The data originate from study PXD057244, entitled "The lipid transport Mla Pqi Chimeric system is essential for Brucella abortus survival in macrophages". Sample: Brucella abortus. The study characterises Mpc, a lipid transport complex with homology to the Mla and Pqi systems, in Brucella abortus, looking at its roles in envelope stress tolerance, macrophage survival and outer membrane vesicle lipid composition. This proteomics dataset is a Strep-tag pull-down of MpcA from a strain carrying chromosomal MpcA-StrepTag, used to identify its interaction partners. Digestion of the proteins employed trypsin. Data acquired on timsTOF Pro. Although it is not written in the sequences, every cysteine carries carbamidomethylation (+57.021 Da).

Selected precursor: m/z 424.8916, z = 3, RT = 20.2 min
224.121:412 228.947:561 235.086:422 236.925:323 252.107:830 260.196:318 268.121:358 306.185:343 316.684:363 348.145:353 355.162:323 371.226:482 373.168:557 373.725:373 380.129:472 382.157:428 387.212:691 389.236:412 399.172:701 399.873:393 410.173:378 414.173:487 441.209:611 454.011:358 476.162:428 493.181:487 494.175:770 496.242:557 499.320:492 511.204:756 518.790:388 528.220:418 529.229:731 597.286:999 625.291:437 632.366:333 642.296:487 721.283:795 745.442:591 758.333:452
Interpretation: NHFELDKEIK 0.99
Chemical formula: C57H89N15O18
Precursor error: +1.5 ppm
Matched intensity: 36%
Bonds covered: 6 of 9
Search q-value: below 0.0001
Protein: Sugar ABC transporter, periplasmic sugar-binding protein (BruAb1_0230, Q57FE7)
Species: Brucella abortus
Observed mass: 1271.653 Da
Residues whose order the peaks leave open: N1-H2, D6-K7, I9-K10
Explained peaks:
mz,ion
252.107,b2
399.172,b3
745.442,y6
373.168,int. DKE
499.320,y4-H2O
414.173,int. HFE
371.226,y3-H2O
382.157,b3-NH3
235.086,b2-NH3
528.220,b4
389.236,y3
316.684,y5++
632.366,y5
355.162,int. DKE-H2O
260.196,y2